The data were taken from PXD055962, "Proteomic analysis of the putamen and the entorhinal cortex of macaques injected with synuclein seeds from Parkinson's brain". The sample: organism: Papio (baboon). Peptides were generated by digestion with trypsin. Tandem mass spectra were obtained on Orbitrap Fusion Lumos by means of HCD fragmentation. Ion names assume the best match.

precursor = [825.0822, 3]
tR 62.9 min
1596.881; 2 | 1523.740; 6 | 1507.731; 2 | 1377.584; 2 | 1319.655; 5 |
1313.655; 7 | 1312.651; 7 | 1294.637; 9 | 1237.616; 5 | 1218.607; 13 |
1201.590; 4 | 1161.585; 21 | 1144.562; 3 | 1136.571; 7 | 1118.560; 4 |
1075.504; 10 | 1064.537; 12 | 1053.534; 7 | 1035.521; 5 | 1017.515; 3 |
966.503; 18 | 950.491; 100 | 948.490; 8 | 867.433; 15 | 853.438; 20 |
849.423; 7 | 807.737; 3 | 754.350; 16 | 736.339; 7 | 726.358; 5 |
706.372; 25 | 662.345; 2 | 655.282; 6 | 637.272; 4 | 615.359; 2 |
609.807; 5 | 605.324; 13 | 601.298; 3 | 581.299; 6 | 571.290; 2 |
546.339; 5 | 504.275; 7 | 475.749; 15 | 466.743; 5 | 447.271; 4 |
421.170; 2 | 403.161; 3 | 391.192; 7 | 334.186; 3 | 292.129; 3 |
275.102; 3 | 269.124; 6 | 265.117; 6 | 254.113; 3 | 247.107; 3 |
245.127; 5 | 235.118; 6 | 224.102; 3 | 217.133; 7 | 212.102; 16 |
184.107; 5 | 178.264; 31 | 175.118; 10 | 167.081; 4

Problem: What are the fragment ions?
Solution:
- 175.12: y1
- 391.19: y3
- 504.28: y4
- 605.32: y5
- 706.37: y6
- 853.44: y7
- 950.49: y8
- 475.75: y8(2+)
- 1064.54: y9
- 1161.59: y10
- 581.30: y10(2+)
- 1218.61: y11
- 609.81: y11(2+)
- 1319.66: y12
- 1507.73: y14
- 421.17: b3
- 655.28: b5
- 754.35: b6
- 867.43: b7
- 966.50: b8
- 1053.53: b9
- 1312.65: b12
- 1523.74: b14
- 466.74: y8-H2O(2+)
- 1144.56: y10-NH3
- 1201.59: y11-NH3
- 601.30: y11-NH3(2+)
- 275.10: b2-H2O
- 403.16: b3-H2O
- 637.27: b5-H2O
- 736.34: b6-H2O
- 849.42: b7-H2O
- 948.49: b8-H2O
- 1035.52: b9-H2O
- 1136.57: b10-H2O
- 1237.62: b11-H2O
- 1294.64: b12-H2O
- 265.12: a2
- 726.36: a6
- 184.11: int. PN-CO
- 212.10: int. PN
- 217.13: int. PF-CO
- 235.12: int. PH
- 245.13: int. PF
- 269.12: int. GPN
- 292.13: int. YQ
- 334.19: int. PHV
- 447.27: int. PHVI
- 546.34: int. PHVIV
- 1313.66: b12 13C

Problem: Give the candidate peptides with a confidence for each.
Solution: EYQPHVIVSTTGPNPFTTLTDR [99%]

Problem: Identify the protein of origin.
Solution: Alpha-adducin (ADD1, A0A096NZ36, Papio anubis), residues 580 to 601.

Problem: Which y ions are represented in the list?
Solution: y1, y3, y4, y5, y6, y7, y8, y9, y10, y11, y12 and y14.

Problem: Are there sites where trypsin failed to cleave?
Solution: Count: 0.

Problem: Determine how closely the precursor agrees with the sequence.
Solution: Calc. m/z 825.0834, error -1.5 ppm.